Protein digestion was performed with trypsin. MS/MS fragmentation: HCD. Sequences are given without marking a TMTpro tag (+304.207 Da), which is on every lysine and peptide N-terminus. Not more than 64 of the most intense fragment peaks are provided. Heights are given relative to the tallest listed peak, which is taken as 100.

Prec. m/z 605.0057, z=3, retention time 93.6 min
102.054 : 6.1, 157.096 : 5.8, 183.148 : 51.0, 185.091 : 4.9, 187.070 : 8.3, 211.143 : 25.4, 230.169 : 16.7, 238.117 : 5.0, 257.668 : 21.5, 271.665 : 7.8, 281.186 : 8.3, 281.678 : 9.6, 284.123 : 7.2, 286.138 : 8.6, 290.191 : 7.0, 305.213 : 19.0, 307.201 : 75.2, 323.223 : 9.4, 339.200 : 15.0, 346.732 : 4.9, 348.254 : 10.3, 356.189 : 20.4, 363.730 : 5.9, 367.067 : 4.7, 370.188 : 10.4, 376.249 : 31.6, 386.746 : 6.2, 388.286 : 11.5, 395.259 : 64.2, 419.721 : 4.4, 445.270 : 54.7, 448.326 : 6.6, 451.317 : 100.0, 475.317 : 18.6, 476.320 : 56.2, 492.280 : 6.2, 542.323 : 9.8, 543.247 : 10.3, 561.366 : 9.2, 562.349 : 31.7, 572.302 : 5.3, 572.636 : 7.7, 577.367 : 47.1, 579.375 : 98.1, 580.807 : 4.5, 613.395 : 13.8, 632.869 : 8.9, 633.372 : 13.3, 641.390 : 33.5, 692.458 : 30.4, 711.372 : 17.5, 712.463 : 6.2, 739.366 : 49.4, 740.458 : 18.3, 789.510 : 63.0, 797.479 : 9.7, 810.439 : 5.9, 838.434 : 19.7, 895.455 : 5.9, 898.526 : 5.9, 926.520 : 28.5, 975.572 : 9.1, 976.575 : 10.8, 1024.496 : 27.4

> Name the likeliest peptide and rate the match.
{"AS[Phospho]PVVGEPLQK": "99%"}

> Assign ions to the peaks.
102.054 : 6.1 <Imm-E>, 157.096 : 5.8 <int. VG>, 183.148 : 51.0 <int. PL-CO>, 185.091 : 4.9 <?>, 187.070 : 8.3 <int. GE>, 211.143 : 25.4 <int. PL>, 230.169 : 16.7 <?>, 238.117 : 5.0 <?>, 257.668 : 21.5 <?>, 271.665 : 7.8 <?>, 281.186 : 8.3 <?>, 281.678 : 9.6 <y2-NH3++>, 284.123 : 7.2 <int. GEP>, 286.138 : 8.6 <int. VGE>, 290.191 : 7.0 <y2++>, 305.213 : 19.0 <tag ion>, 307.201 : 75.2 <?>, 323.223 : 9.4 <?>, 339.200 : 15.0 <int. PLQ>, 346.732 : 4.9 <y3++>, 348.254 : 10.3 <a1>, 356.189 : 20.4 <?>, 363.730 : 5.9 <?>, 367.067 : 4.7 <?>, 370.188 : 10.4 <?>, 376.249 : 31.6 <b1>, 386.746 : 6.2 <y4-NH3++>, 388.286 : 11.5 <?>, 395.259 : 64.2 <y4++>, 419.721 : 4.4 <?>, 445.270 : 54.7 <b2-H3PO4>, 448.326 : 6.6 <?>, 451.317 : 100.0 <y1>, 475.317 : 18.6 <?>, 476.320 : 56.2 <?>, 492.280 : 6.2 <?>, 542.323 : 9.8 <b3-H3PO4>, 543.247 : 10.3 <b2>, 561.366 : 9.2 <y2-H2O>, 562.349 : 31.7 <y2-NH3>, 572.302 : 5.3 <?>, 572.636 : 7.7 <?>, 577.367 : 47.1 <?>, 579.375 : 98.1 <y2>, 580.807 : 4.5 <?>, 613.395 : 13.8 <?>, 632.869 : 8.9 <?>, 633.372 : 13.3 <?>, 641.390 : 33.5 <b4-H3PO4>, 692.458 : 30.4 <y3>, 711.372 : 17.5 <a4>, 712.463 : 6.2 <?>, 739.366 : 49.4 <b4>, 740.458 : 18.3 <b5-H3PO4>, 789.510 : 63.0 <y4>, 797.479 : 9.7 <b6-H3PO4>, 810.439 : 5.9 <a5>, 838.434 : 19.7 <b5>, 895.455 : 5.9 <b6>, 898.526 : 5.9 <?>, 926.520 : 28.5 <b7-H3PO4>, 975.572 : 9.1 <y6>, 976.575 : 10.8 <y6 13C>, 1024.496 : 27.4 <b7>